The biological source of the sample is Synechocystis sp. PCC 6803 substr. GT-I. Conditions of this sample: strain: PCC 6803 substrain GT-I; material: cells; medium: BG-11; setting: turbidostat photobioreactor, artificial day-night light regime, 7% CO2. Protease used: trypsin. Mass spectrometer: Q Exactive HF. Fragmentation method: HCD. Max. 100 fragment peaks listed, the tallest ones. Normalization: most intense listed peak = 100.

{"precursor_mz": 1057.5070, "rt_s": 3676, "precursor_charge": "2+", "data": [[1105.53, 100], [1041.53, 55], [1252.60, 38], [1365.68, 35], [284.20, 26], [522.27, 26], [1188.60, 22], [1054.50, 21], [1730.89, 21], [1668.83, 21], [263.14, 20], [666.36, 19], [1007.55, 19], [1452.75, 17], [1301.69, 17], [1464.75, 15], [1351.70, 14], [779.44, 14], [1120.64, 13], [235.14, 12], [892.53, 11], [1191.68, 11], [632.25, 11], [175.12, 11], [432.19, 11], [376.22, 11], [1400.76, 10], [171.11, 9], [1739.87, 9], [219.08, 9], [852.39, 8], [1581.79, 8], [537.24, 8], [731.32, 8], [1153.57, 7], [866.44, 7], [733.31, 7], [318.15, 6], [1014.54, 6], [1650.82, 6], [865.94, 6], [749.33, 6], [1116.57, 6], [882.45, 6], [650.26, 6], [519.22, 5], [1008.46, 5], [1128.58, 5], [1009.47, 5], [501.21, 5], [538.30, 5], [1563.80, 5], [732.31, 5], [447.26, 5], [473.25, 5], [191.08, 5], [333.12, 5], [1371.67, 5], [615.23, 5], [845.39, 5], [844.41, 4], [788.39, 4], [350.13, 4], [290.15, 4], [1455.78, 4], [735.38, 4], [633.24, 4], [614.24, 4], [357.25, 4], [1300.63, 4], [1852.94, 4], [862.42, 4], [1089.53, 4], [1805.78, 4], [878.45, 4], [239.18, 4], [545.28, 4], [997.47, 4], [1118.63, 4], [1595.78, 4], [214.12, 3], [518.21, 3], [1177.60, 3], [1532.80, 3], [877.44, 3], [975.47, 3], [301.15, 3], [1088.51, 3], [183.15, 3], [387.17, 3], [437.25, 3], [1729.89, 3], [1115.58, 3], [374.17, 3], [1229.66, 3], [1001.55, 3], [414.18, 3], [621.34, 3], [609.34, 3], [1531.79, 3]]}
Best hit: SMVNSMVLFPGVSLDM[Oxidation]TNR 0.99
Formula: C89H148N24O29S3; Monoisotopic mass: 2113.0006 Da; Precursor error: -0.6 ppm; Backbone bonds with an ion: 11 of 18; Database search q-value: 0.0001; Organism: Synechocystis sp.
Matched peaks:
mz,ion
175.12,y1
191.08,a2
219.08,b2
301.15,internal VNS
318.15,b3
333.12,internal NSM
414.18,b4-18
432.19,b4
473.25,y4-64
501.21,b5-18
519.22,b5
537.24,y4
632.25,b6-18
633.24,b6-17
650.26,b6
731.32,b7-18
732.31,b7-17
749.33,b7
788.39,y7-64
844.41,b8-18
845.39,b8-17
852.39,y7
862.42,b8
1041.53,y10-64
1105.53,y10
1188.60,y11-64
1252.60,y11
1301.69,y12-64
1365.68,y12
1400.76,y13-64
1464.75,y13
1531.79,y14-64
1532.80,y14-64 13C
1595.78,y14